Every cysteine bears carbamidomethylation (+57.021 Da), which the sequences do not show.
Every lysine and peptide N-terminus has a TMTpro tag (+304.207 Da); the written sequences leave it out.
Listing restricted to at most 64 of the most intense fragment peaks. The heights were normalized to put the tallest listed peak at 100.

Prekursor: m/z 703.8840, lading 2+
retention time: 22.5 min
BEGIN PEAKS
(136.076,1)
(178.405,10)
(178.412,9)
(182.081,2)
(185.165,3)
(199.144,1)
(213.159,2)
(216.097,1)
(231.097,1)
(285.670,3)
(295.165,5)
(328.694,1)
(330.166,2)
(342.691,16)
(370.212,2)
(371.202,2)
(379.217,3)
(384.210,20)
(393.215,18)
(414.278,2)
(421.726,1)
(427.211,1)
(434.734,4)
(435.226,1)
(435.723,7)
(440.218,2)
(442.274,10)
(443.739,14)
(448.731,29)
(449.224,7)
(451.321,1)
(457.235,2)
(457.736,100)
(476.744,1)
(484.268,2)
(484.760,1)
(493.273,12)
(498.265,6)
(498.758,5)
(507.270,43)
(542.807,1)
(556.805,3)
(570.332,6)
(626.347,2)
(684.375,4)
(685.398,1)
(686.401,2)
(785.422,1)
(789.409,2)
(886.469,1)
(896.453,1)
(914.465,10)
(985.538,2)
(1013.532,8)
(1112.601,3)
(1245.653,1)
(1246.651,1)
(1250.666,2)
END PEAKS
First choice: HQNTEVVLY
Probability correct: 99%
Mass error: +0.6 ppm | Bonds covered: 8 of 8 | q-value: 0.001 | Organism: Homo sapiens | Measured neutral mass: 1405.753 Da
Matched peaks:
m/z 182.081: y1 +Y
m/z 295.165: y2 +L
m/z 442.274: b1 +H
m/z 570.332: b2 +Q
m/z 684.375: b3 +N
m/z 785.422: b4 +T
m/z 393.215: b4 2+
m/z 914.465: b5 +E
m/z 457.736: b5 2+
m/z 1013.532: b6 +V
m/z 507.270: b6 2+
m/z 1112.601: b7 +V
m/z 556.805: b7 2+
m/z 384.210: b4-H2O 2+
m/z 896.453: b5-H2O
m/z 448.731: b5-H2O 2+
m/z 449.224: b5-NH3 2+
m/z 498.265: b6-H2O 2+
m/z 498.758: b6-NH3 2+
m/z 414.278: a1
m/z 886.469: a5
m/z 985.538: a6
m/z 185.165: internal VL-CO
m/z 199.144: internal VV
m/z 213.159: internal VL
m/z 216.097: internal NT
m/z 231.097: internal TE
m/z 330.166: internal TEV
m/z 136.076: immonium Y

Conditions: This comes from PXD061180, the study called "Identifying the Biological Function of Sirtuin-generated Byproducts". The origin of the sample is Homo sapiens. Conditions of this sample: strain: HCT116; material: cell lysate; extract: soluble fraction after 48-58 °C heat gradient; multiplexed treatments: water control, O-acetyl-ADP-ribose, ADP-ribose, nicotinamide, NAD, AMP (1 mM each). Proteins were digested with trypsin. Setup: Orbitrap Fusion Lumos, HCD.